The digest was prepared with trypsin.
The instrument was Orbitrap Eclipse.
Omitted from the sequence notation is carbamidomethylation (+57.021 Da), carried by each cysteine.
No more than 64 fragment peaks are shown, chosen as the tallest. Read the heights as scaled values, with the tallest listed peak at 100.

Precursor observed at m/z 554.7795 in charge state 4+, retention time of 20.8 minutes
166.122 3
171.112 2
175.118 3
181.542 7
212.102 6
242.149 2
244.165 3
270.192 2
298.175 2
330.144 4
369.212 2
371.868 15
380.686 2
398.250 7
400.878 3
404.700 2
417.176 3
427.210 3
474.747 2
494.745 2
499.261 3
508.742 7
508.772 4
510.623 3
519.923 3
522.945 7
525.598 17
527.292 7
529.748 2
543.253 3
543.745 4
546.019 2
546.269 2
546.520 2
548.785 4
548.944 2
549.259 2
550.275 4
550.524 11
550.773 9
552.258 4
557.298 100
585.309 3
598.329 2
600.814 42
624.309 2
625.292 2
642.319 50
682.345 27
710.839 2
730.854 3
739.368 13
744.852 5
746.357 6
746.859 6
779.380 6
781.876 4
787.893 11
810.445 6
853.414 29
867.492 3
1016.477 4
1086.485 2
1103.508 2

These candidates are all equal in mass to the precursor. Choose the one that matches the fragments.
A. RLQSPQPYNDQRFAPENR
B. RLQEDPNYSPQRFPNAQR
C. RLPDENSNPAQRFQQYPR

Select B (RLQEDPNYSPQRFPNAQR). How many b and y ions match? 3 for A, 21 for B and 2 for C.

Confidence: 99%
Fragment assignments:
mz,ion
557.298,y9^2+
642.319,b5
600.814,y10^2+
853.414,b7
682.345,y11^2+
525.598,y13^3+
371.868,y9^3+
739.368,b6
550.524,p-17^4+
787.893,y13^2+
550.773,p-17^4+ iso1
508.742,b8^2+
527.292,b4
398.250,b3
212.102,internal PN
779.380,y13-17^2+
548.785,y9-17^2+
550.275,p-18^4+
552.258,b9^2+
1016.477,b8
508.772,y8^2+
543.745,b9-17^2+
585.309,y5
175.118,y1
400.878,y10^3+
730.854,y12-17^2+
427.210,b7^2+
543.253,b9-18^2+
270.192,b2
1103.508,b9
624.309,b5-18
1086.485,b9-17
625.292,b5-17
242.149,internal LQ